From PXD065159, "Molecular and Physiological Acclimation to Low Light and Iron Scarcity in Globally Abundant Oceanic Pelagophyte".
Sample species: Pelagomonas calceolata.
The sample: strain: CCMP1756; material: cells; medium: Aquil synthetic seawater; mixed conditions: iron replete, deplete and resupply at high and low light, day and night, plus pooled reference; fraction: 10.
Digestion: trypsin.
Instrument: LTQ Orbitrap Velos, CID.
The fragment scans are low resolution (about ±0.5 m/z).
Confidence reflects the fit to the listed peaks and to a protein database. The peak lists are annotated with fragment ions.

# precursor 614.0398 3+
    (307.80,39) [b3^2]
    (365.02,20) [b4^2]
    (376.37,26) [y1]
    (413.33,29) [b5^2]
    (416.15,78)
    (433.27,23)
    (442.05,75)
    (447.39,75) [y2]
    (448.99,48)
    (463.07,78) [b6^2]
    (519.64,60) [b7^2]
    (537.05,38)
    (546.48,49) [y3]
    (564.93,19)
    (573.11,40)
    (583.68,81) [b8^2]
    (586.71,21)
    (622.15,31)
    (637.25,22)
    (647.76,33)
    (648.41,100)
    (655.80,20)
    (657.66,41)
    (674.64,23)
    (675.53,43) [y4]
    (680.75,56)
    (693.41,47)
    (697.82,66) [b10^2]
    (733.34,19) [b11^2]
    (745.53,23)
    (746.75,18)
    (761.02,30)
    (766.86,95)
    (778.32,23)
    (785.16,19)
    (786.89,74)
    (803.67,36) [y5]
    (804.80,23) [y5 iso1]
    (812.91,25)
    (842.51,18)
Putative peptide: (+229.16)-RLDNPVIQEVAK(+229.16) (prob. 99%)
Elemental formula: C76[13C]8H144N20[15N]2O23
Matched intensity: 38%
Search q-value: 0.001
Protein match: NADP-dependent oxidoreductase domain-containing protein (PECAL_5P25530, A0A8J2SQV9)
Observed mass: 1839.098 Da
Order not shown by the fragments: R1-D3